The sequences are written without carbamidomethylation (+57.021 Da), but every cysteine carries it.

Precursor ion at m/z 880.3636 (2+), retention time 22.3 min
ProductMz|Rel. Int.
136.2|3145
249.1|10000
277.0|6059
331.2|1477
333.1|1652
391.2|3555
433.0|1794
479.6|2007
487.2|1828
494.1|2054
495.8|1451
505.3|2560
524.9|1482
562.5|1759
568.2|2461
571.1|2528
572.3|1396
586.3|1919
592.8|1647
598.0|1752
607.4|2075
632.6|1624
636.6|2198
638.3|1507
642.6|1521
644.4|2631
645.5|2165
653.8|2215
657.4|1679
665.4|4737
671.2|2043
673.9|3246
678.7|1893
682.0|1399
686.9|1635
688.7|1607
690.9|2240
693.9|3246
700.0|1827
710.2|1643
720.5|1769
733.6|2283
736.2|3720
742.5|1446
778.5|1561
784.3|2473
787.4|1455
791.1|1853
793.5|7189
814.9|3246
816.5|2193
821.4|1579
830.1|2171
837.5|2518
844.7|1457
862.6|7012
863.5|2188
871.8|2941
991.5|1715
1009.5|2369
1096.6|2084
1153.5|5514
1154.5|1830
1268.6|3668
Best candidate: IYNTDGSESGACGN[Deamidated]GTR
Conf.: fairly confident
Elemental formula: C68H106N22O31S; Precursor mass error: +0.6 ppm; Cleavages seen: 11 of 16; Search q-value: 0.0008; Source protein: Diaminopimelate epimerase (dapF, A9W6A5); Position in protein: 67-83; Neutral mass: 1758.713 Da; Order not fixed by the main ion series: I1-Y2, E8-S9, G13-N14, G15-R17
Fragment ions: 136.2 [imm. Y], 249.1 [a_2], 277.0 [b_2], 333.1 [y_3], 391.2 [b_3], 487.2 [y_5-H2O], 505.3 [y_5], 607.4 [b_5], 665.4 [y_6], 733.6 [b_7-H2O or y_15-H2O²⁺], 736.2 [y_7], 742.5 [y_15²⁺], 793.5 [y_8], 991.5 [y_10-H2O], 1009.5 [y_10], 1096.6 [y_11], 1153.5 [y_12], 1154.5 [y_12 iso1], 1268.6 [y_13]

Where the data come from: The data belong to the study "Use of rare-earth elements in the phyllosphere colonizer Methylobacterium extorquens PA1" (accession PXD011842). Sample from Methylorubrum extorquens PA1. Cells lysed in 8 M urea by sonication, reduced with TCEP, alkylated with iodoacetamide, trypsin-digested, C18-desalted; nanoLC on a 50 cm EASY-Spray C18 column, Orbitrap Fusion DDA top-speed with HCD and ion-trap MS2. Experimental condition: strain: PA1; material: bacterial cells. The sample was digested using trypsin. Instrument used: Orbitrap Fusion. Fragmentation used: HCD. Fragment masses are of low resolution, good to about 0.5 m/z.